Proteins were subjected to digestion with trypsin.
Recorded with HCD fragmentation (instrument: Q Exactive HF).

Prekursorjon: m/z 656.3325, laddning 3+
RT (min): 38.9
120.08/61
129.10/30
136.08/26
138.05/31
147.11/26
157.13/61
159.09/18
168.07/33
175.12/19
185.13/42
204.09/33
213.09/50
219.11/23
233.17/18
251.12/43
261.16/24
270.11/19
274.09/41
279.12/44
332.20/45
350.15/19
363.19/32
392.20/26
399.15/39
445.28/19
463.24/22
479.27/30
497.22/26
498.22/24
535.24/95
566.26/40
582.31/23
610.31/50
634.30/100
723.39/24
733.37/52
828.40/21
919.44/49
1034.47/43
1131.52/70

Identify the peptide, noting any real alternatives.
MFIFAILPDGEVVGDSEK
Match probability: 0.99

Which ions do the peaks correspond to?
  120.08 immonium F
  129.10 y(1)-18
  147.11 y(1)
  157.13 internal AI-28
  185.13 internal AI
  213.09 internal PD
  219.11 internal FA
  233.17 internal FI-28
  251.12 a(2)
  261.16 internal FI
  270.11 internal PDG
  279.12 b(2)
  332.20 internal IFA
  363.19 y(3)
  392.20 b(3)
  399.15 internal PDGE
  445.28 internal IFAI
  479.27 internal FIFA
  498.22 internal PDGEV
  535.24 y(5)
  566.26 y(11)(2+)
  582.31 a(5)
  610.31 b(5)
  634.30 y(6)
  723.39 b(6)
  733.37 y(7)
  919.44 y(9)
  1034.47 y(10)
  1131.52 y(11)

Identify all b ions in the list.
b2, b3, b5 and b6.

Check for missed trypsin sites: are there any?
No.

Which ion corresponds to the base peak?
m/z 634.30 is y(6): the last 6 residues (VGDSEK), charge 1+.